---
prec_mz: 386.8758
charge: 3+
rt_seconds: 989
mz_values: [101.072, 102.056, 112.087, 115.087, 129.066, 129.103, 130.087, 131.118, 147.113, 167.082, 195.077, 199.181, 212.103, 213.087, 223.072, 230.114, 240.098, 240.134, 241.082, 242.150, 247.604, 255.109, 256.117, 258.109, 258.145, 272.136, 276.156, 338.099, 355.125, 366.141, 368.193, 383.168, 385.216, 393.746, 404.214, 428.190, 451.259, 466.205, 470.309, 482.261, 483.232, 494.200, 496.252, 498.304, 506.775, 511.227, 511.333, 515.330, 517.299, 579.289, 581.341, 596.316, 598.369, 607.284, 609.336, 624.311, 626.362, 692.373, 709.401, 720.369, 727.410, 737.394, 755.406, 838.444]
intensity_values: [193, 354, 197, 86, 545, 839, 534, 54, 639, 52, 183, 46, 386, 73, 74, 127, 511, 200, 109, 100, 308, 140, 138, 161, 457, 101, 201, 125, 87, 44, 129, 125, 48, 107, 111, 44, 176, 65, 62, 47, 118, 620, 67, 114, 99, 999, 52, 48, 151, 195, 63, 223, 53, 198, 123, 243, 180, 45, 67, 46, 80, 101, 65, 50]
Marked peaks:
| m/z | ion |
|---|---|
| 147.113 | y(1) +K |
| 276.156 | y(2) +E |
| 404.214 | y(3) +Q |
| 517.299 | y(4) +L |
| 393.746 | y(6)^2 +RL |
| 451.259 | y(7)^2 +D |
| 258.109 | b(2) +EQ |
| 755.406 | b(6) |
| 129.103 | y(1)-H2O |
| 130.087 | y(1)-NH3 |
| 258.145 | y(2)-H2O |
| 506.775 | y(8)-NH3^2 |
| 240.098 | b(2)-H2O |
| 241.082 | b(2)-NH3 |
| 355.125 | b(3)-H2O |
| 511.227 | b(4)-H2O |
| 256.117 | b(4)-H2O^2 |
| 624.311 | b(5)-H2O |
| 737.394 | b(6)-H2O |
| 102.056 | a(1) |
| 230.114 | a(2) |
| 727.410 | a(6) |
| 242.150 | int. LQ |
| 272.136 | int. DR |
| 498.304 | int. DRLL |
| 511.333 | int. RLLQ |
| 101.072 | Imm-Q |
| 112.087 | Imm-R-NH3 |
Candidates, best first:
* EQDRLLQEK	very strong
Mods: none
Calculated mass: 1157.6041 Da
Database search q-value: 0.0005
Protein: LIM domain only 7 (Lmo7, A0AAQ4VMW3)
Taxon: Mus musculus
Order taken from the database: E1-Q2, R4-L5

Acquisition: Sample: Mus musculus. The peptides come from proteins digested with trypsin. Fragmentation type: HCD.